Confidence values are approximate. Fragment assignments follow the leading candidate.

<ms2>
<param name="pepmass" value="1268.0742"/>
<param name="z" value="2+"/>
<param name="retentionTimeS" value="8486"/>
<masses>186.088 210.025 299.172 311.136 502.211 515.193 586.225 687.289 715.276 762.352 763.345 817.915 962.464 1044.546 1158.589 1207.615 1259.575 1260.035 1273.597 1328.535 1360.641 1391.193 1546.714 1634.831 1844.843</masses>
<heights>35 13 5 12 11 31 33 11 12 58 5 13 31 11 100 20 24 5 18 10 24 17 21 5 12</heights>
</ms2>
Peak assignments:
* 1044.55 = y9
* 1207.62 = y10 +Y
* 1634.83 = y14
* 817.92 = y14²⁺
* 515.19 = b5
* 586.23 = b6 +A
* 715.28 = b7 +E
* 1328.54 = b13
* 1259.58 = p-NH3²⁺
* 299.17 = ANL internal
Proposed sequence: [Gln->pyro-Glu]-QGSMQAEADEANLYQAENRGELK, probability 90%
Theoretical neutral mass: 2534.1343 Da
Matched intensity: 30%
Backbone bonds with an ion: 6 of 22
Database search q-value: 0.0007
From protein: LPS-assembly protein LptD (lptD, A5VXJ8)
Species: Pseudomonas putida
Measured neutral mass: 2534.134 Da
Order taken from the database: Q1-Q5, A8-D9, E10-L13, Q15-K23

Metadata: The sample comes from Pseudomonas putida KT2440. Sample conditions: strain: PaW85 (KT2440 isogenic); material: whole cells; genotype: truA deletion; medium: M9 glucose + casamino acids; time: mid-log phase. Enzymatic digestion was performed using trypsin. Run on LTQ Orbitrap XL.